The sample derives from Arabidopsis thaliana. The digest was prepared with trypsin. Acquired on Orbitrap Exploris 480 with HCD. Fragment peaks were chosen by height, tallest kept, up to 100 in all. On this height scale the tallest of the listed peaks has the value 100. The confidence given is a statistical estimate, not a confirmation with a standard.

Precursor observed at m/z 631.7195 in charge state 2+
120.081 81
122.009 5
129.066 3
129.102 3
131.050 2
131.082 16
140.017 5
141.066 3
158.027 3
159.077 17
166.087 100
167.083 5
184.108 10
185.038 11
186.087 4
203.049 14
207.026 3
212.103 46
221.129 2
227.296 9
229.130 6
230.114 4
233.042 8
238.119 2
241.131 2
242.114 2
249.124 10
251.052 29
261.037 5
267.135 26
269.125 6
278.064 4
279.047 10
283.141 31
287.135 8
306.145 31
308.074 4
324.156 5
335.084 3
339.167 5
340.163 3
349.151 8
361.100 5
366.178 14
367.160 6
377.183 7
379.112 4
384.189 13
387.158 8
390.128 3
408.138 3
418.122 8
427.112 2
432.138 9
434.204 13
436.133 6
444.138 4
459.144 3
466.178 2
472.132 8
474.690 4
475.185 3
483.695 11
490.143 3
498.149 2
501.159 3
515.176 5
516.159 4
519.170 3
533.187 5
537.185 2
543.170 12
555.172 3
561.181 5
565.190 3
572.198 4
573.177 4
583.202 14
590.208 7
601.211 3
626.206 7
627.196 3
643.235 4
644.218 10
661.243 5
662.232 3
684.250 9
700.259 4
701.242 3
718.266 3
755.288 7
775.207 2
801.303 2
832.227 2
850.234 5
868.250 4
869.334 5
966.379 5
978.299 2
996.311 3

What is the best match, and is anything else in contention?
EC[+45.9877]PNATC[+45.9877]GAGTF
Confidence in the match: 99%

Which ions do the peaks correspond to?
166.09 (y1), 267.14 (y2), 324.16 (y3), 601.21 (y6), 279.05 (b2), 490.14 (b4), 561.18 (b5), 662.23 (b6), 868.25 (b8), 996.31 (b10), 249.12 (y2-H2O), 306.15 (y3-H2O), 377.18 (y4-H2O), 434.20 (y5-H2O), 583.20 (y6-H2O), 684.25 (y7-H2O), 755.29 (y8-H2O), 869.33 (y9-H2O), 966.38 (y10-H2O), 261.04 (b2-H2O), 472.13 (b4-H2O), 543.17 (b5-H2O), 644.22 (b6-H2O), 850.23 (b8-H2O), 978.30 (b10-H2O), 251.05 (a2), 533.19 (a5), 129.07 (int GA), 131.08 (int GT-CO), 141.07 (int GT-H2O), 159.08 (int GT), 184.11 (int PN-CO), 186.09 (int NA), 207.03 (int C[+45.9877]G), 212.10 (int PN), 230.11 (int AGT), 269.13 (int NAT-H2O), 278.06 (int C[+45.9877]GA), 283.14 (int PNA), 287.14 (int NAT), 308.07 (int TC[+45.9877]G), 335.08 (int C[+45.9877]GAG), 361.10 (int C[+45.9877]PN), 379.11 (int ATC[+45.9877]G), 384.19 (int PNAT), 432.14 (int C[+45.9877]PNA), 436.13 (int NATC[+45.9877]), 590.21 (int PNATC[+45.9877]G), 120.08 (F immonium)